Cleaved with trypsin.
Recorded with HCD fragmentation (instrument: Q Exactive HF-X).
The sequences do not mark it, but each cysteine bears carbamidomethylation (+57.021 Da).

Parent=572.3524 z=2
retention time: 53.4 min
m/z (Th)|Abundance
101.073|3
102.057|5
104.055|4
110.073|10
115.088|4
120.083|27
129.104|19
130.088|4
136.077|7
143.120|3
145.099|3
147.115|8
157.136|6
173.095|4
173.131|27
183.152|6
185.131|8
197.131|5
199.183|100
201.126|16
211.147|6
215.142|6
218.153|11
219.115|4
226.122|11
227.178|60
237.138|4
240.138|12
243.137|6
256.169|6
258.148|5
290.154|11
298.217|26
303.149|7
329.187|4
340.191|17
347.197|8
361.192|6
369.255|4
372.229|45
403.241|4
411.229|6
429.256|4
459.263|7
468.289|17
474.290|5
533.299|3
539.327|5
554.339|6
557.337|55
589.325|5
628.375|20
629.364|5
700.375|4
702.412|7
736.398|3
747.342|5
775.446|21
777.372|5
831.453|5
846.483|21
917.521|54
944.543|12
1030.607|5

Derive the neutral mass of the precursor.
Multiplying (m/z − 1.00728) by 2 gives a neutral mass of 1142.690 Da.

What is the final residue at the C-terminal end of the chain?
Alanine, written A.

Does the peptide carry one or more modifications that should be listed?
No modification to report.

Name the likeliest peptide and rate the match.
LLAAFAPIEKA (confident, 99%)

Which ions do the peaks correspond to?
  218.153 y2
  347.197 y3
  557.337 y5
  628.375 y6
  775.446 y7
  846.483 y8
  917.521 y9
  459.263 y9^2
  1030.607 y10
  227.178 b2
  298.217 b3
  369.255 b4
  201.126 y2-17
  329.187 y3-18
  539.327 y5-18
  199.183 a2
  157.136 internal LA-28
  183.152 internal PI-28
  185.131 internal LA
  211.147 internal PI
  215.142 internal IE-28
  219.115 internal AF
  240.138 internal EK-18
  243.137 internal IE
  256.169 internal LAA
  258.148 internal EK
  290.154 internal AAF
  340.191 internal PIE
  361.192 internal AAFA
  403.241 internal LAAF
  411.229 internal APIE
  429.256 internal FAPI
  468.289 internal PIEK
  102.057 immonium E
  120.083 immonium F

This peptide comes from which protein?
ATP-dependent DNA helicase (pcrA, A0AAW8R718, Carnobacterium divergens), residues 731 to 741 (not unique: other genes encoding it, 1).

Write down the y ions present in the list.
y2, y3, y5, y6, y7, y8, y9 and y10.